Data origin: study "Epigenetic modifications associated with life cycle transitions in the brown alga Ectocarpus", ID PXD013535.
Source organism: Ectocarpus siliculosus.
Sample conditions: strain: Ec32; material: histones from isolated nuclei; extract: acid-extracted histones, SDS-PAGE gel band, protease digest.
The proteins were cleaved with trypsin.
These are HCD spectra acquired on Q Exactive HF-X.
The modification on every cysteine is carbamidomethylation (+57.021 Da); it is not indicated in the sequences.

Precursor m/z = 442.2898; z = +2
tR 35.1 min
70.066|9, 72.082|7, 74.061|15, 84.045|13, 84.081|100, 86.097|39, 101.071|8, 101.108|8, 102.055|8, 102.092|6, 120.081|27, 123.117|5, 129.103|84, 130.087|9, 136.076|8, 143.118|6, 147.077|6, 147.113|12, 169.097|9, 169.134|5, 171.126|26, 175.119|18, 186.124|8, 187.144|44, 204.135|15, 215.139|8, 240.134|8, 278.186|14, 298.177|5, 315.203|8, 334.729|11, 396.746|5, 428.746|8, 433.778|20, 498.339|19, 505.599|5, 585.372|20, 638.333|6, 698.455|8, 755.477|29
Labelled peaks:
imm. P: 70.066
imm. K-NH3: 84.081
imm. L/I: 86.097
a1: 101.108
b2-NH3: 169.097
y1: 175.119
b2: 186.124
internal-LSP: 298.177
precursor-NH3++: 433.778
y4: 498.339
y5: 585.372
y6: 698.455
y7: 755.477
Peptide: KGLSPLLR (99%)
Backbone bonds with an ion: 5 of 7 | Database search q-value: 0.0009 | Protein: Photosystem I reaction center subunit XI (psaL, D1J7C4) | Species: Ectocarpus siliculosus | Order not fixed by the main ion series: P5-L7